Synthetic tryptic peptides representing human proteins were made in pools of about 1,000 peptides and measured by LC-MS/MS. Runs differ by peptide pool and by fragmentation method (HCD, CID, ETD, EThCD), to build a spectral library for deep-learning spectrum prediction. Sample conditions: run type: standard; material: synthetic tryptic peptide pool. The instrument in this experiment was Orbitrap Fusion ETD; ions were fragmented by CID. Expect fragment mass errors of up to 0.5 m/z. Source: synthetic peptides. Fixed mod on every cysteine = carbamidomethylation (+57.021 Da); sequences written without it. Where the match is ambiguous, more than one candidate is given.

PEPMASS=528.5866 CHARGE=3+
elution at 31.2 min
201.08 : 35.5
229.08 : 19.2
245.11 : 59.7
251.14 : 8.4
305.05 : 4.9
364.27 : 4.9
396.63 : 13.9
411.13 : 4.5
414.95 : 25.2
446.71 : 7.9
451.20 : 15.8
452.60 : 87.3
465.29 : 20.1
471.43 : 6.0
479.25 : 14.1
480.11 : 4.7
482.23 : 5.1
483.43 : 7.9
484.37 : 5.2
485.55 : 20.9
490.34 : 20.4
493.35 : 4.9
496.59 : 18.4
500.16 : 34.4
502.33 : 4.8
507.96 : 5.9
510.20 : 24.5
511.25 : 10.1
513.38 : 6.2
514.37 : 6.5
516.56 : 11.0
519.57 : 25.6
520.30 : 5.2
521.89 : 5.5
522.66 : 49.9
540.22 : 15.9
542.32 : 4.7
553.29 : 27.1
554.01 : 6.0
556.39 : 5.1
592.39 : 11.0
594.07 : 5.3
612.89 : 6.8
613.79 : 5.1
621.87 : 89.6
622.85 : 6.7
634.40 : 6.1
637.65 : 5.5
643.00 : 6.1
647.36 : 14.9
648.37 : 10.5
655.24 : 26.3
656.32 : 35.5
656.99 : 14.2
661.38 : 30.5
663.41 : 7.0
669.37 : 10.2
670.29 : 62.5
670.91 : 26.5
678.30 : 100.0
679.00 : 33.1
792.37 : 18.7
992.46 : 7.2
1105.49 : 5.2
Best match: DILHLAEHDGTHPE
Match confidence: firm, 99%
Competing matches: -
Mods: none; Chemical formula: C68H102N20O24; Theoretical neutral mass: 1582.7376 Da; Share of listed intensity explained: 63%; Bond coverage: 9 of 13; Precursor neutral mass: 1582.738 Da; Cleavage: one end was not made by the enzyme; Residues whose order the peaks leave open: E7-H8, G10-H12, P13-E14
Annotation:
201.08 : 35.5 a2
229.08 : 19.2 b2
245.11 : 59.7 y2
251.14 : 8.4 ?
305.05 : 4.9 ?
364.27 : 4.9 ?
396.63 : 13.9 y7 2+ or b7 2+
411.13 : 4.5 ?
414.95 : 25.2 y11 3+
446.71 : 7.9 ?
451.20 : 15.8 a4
452.60 : 87.3 y12 3+
465.29 : 20.1 b8 2+
471.43 : 6.0 ?
479.25 : 14.1 b4
480.11 : 4.7 b4 M+1
482.23 : 5.1 ?
483.43 : 7.9 ?
484.37 : 5.2 ?
485.55 : 20.9 ?
490.34 : 20.4 y13 3+
493.35 : 4.9 ?
496.59 : 18.4 y9 2+
500.16 : 34.4 ?
502.33 : 4.8 ?
507.96 : 5.9 ?
510.20 : 24.5 ?
511.25 : 10.1 ?
513.38 : 6.2 ?
514.37 : 6.5 ?
516.56 : 11.0 ?
519.57 : 25.6 ?
520.30 : 5.2 ?
521.89 : 5.5 ?
522.66 : 49.9 ?
540.22 : 15.9 y5
542.32 : 4.7 b10-H2O 2+
553.29 : 27.1 y10 2+
554.01 : 6.0 ?
556.39 : 5.1 ?
592.39 : 11.0 b5
594.07 : 5.3 ?
612.89 : 6.8 y11-H2O 2+
613.79 : 5.1 ?
621.87 : 89.6 y11 2+
622.85 : 6.7 ?
634.40 : 6.1 ?
637.65 : 5.5 ?
643.00 : 6.1 ?
647.36 : 14.9 ?
648.37 : 10.5 ?
655.24 : 26.3 y6
656.32 : 35.5 ?
656.99 : 14.2 ?
661.38 : 30.5 b12-H2O 2+
663.41 : 7.0 b6
669.37 : 10.2 y12-H2O 2+
670.29 : 62.5 b12 2+
670.91 : 26.5 ?
678.30 : 100.0 y12 2+
679.00 : 33.1 ?
792.37 : 18.7 b7 or y7
992.46 : 7.2 y9
1105.49 : 5.2 y10